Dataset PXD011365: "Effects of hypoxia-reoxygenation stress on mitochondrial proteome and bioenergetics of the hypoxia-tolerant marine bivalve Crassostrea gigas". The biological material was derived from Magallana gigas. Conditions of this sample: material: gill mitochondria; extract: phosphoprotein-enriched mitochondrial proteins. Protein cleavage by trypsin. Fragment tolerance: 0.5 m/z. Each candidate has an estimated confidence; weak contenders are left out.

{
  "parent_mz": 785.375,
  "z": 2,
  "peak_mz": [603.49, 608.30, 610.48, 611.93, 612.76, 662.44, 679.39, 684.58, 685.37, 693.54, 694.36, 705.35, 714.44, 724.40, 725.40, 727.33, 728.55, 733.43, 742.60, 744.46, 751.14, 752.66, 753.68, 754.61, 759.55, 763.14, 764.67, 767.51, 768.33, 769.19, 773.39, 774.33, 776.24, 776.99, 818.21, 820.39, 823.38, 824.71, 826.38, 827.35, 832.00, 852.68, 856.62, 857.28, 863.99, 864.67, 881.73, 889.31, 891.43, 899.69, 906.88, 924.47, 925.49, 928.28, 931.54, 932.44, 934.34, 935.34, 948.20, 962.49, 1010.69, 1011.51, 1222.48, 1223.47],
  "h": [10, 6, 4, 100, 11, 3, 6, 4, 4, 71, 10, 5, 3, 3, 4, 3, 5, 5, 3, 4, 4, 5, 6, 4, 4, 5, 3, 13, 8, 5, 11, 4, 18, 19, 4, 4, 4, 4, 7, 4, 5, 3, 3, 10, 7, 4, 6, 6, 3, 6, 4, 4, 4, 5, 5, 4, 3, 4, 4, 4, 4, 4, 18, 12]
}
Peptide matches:
  AIYPNGQFAGDNFR (high, 90%)
Modified residues: none
Formula: C71H100N20O21
Calculated mass: 1568.7372 Da
Assigned peaks: y11²⁺ at 611.93, y12²⁺ at 693.54, y11 at 1222.48, prec-H2O²⁺ at 776.24, y11 iso1 at 1223.47, y7 at 826.38, y5 at 608.30, y6 at 679.39, y7 iso1 at 827.35, b7 at 744.46, b9 at 962.49, b8 at 891.43, b7-NH3 at 727.33